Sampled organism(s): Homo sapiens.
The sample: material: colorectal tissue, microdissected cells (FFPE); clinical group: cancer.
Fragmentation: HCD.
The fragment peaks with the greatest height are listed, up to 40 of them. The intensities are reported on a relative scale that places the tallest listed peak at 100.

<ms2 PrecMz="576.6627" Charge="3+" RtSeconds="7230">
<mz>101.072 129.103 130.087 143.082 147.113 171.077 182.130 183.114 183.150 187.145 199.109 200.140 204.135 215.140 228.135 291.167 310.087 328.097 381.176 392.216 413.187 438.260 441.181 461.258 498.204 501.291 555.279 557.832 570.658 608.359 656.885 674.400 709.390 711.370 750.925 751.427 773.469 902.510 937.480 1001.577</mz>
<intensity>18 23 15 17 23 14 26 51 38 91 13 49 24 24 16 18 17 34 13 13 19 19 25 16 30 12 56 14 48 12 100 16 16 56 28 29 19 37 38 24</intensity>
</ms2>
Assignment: QVSTPTLVEVSRNLGK [high, 99%]
Mods: none; Protein's organism: Homo sapiens; Measured neutral mass: 1726.966 Da; Order not shown by the fragments: Q1-V2, S3-T4, S11-L14
Labelled peaks: 101.072 a1, 129.103 y1-18, 130.087 y1-17, 147.113 y1, 187.145 int TL-28, 199.109 int TP, 200.140 a2, 204.135 y2, 215.140 int TL, 228.135 b2, 501.291 y9^2+, 557.832 y10^2+, 570.658 p-18^3+, 608.359 y11^2+, 656.885 y12^2+, 674.400 y6, 709.390 b7-18, 750.925 y14^2+, 751.427 y14^2+ isotope, 773.469 y7, 902.510 y8, 1001.577 y9